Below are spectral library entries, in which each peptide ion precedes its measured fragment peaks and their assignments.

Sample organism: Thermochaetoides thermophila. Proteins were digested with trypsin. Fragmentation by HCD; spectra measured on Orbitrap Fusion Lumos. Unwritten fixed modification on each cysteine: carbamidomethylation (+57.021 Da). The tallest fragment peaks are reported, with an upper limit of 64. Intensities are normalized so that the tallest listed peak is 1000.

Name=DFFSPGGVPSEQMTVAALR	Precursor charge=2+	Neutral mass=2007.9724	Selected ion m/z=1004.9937
212.103 <75> <int(PGG)>
229.129 <16>
235.108 <145> <a2>
263.102 <141> <b2>
283.176 <173>
288.203 <14> <y2>
299.135 <28> <int(SPGG)>
311.171 <113> <int(PGGV)>
327.130 <12>
329.182 <12>
359.240 <23> <y3>
365.150 <15>
370.209 <42>
380.193 <22>
392.161 <15> <b3-H2O>
398.204 <49>
408.188 <15>
410.171 <66> <b3>
426.198 <44>
430.277 <48> <y4>
442.193 <16> <int(PSEQ)>
479.193 <18> <b4-H2O>
497.203 <33> <b4>
529.346 <20> <y5>
545.271 <22>
601.814 <59> <y11 2+>
630.393 <29> <y6>
656.271 <11>
690.288 <11> <b7-H2O>
708.298 <17> <b7>
756.895 <79> <y15 2+>
757.397 <80> <y15 2+ iso1>
761.435 <30> <y7>
779.371 <12> <a8>
789.357 <26> <b8-H2O>
800.413 <12> <y16 2+>
807.367 <25> <b8>
844.388 <10>
889.492 <47> <y8>
987.482 <10>
1018.534 <21> <y9>
1105.565 <38> <y10>
1184.609 <22> <y11-H2O>
1185.604 <27> <y11-H2O iso1>
1202.619 <1000> <y11>
1301.689 <33> <y12>
1358.708 <38> <y13>
1415.730 <58> <y14>
1512.783 <238> <y15>
1599.814 <38> <y16>
How sure: confident